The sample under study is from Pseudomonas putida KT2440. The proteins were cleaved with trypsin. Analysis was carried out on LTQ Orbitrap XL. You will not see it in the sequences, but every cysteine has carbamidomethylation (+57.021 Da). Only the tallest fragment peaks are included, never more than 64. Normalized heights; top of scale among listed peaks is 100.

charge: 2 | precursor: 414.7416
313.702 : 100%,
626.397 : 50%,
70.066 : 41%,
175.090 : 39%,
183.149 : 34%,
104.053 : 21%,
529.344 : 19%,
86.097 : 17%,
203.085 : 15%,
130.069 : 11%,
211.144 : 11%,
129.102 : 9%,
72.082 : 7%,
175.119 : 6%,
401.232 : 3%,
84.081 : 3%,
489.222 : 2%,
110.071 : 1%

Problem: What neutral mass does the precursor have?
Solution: Computed: 827.469 Da. Method: (m/z − 1.00728) × 2.

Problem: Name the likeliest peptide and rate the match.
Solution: MAPIIQR, 90%

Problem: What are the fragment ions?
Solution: 313.702: y5++ | 626.397: y5 | 70.066: imm P | 175.090: a2 | 183.149: int PI-CO | 104.053: imm M | 529.344: y4 | 86.097: imm L/I | 203.085: b2 | 211.144: int PI | 175.119: y1

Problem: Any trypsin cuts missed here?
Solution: Zero.

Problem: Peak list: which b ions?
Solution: b2.